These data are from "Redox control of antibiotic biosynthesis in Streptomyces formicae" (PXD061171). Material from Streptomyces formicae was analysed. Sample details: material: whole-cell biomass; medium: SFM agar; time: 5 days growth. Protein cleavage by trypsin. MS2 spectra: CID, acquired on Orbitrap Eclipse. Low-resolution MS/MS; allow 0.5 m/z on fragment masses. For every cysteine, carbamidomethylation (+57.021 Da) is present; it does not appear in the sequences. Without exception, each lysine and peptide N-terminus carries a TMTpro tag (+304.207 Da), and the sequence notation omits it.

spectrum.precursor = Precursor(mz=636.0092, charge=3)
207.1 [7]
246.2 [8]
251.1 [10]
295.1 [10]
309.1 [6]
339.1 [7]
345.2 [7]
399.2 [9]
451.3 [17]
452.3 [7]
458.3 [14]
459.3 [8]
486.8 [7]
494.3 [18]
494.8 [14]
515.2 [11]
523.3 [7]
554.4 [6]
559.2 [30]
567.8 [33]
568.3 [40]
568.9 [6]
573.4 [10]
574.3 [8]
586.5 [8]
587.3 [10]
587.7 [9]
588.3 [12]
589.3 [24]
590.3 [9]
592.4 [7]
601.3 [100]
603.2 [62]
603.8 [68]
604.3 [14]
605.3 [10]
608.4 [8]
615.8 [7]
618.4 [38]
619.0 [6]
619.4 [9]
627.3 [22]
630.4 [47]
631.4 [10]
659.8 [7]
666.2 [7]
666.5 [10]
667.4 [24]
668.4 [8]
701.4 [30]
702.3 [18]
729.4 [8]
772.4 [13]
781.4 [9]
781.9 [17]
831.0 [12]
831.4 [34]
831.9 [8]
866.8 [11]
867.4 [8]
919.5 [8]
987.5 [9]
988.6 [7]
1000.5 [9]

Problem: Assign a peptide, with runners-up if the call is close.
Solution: GLNPWDFAAGDLVAR (99%)

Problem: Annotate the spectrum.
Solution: 246.2 [y2] | 345.2 [y3] | 451.3 [y9-H2O^2+] | 458.3 [y4] | 568.3 [b7^2+] | 573.4 [y5] | 589.3 [b3] | 590.3 [b3 isotope] | 603.8 [b8^2+] | 630.4 [y6] | 631.4 [y6 isotope] | 667.4 [b10^2+] | 701.4 [y7] | 702.3 [y7 isotope] | 772.4 [y8] | 781.4 [b12^2+] | 831.4 [b13^2+] | 919.5 [y9] | 987.5 [b6] | 988.6 [b6 isotope]

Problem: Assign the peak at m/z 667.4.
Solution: What appears at m/z 667.4 is b10^2+, namely the first 10 residues (GLNPWDFAAG), charge 2+.